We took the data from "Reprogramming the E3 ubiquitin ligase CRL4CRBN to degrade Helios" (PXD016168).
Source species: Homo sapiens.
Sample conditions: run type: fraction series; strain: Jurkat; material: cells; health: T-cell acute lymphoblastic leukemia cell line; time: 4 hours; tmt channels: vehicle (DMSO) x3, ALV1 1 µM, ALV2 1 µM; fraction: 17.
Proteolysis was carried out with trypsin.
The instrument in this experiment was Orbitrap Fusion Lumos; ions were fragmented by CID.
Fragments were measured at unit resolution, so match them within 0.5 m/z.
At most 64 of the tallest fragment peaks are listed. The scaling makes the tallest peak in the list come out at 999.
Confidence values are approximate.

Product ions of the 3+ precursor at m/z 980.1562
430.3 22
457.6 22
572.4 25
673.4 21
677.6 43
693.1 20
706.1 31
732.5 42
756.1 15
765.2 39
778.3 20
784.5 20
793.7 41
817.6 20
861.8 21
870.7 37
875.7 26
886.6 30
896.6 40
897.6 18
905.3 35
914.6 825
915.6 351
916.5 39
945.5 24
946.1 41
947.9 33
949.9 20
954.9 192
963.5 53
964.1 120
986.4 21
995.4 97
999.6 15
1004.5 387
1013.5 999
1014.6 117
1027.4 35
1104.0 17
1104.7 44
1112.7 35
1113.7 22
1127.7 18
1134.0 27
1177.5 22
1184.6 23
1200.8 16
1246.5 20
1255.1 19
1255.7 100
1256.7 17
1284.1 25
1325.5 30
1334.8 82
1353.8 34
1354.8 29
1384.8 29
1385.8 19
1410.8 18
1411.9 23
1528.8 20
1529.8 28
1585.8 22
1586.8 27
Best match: K[TMT6plex]VDC[Carbamidomethyl]PGPGSGAEGSGPGSVVPGSSGVGTPR
Certainty: 95%
Elemental formula: C119[13C]4H201N36[15N]O44S | Theoretical neutral mass: 2937.4453 Da | Precursor error: +0.5 ppm | Explained intensity: 75% | From protein: Transcription initiation factor TFIID subunit 4 (TAF4, O00268) | Protein positions: 1019-1048 | Order taken from the database: K1-D3, P5-G6, P7-S9, G10-A11, G13-S14, P16-G17, G22-S23, S24-V26, G27-R30
Peak labels: y4 at 430.3 | b3 at 572.4 | y7 at 673.4 | y15(2+) at 677.6 | y16(2+) at 706.1 | b4 at 732.5 | b15(2+) at 793.7 | y9 at 817.6 | b17(2+) at 870.7 | b6 at 886.6 | y10-H2O at 896.6 | y10-H2O iso1 at 897.6 | y10 at 914.6 | y10 iso1 at 915.6 | b19-H2O(2+) or b19-NH3(2+) at 954.9 | b19(2+) at 963.5 | b20-H2O(2+) or b20-NH3(2+) at 1004.5 | b20(2+) or y11 at 1013.5 | y12 at 1112.7 | y12 iso1 at 1113.7 | b9 at 1127.7 | b11 at 1255.7 | y15 at 1353.8 | y15 iso1 at 1354.8 | b12 at 1384.8 | b12 iso1 at 1385.8 | y16 at 1410.8 | b14 at 1528.8 | b15 at 1585.8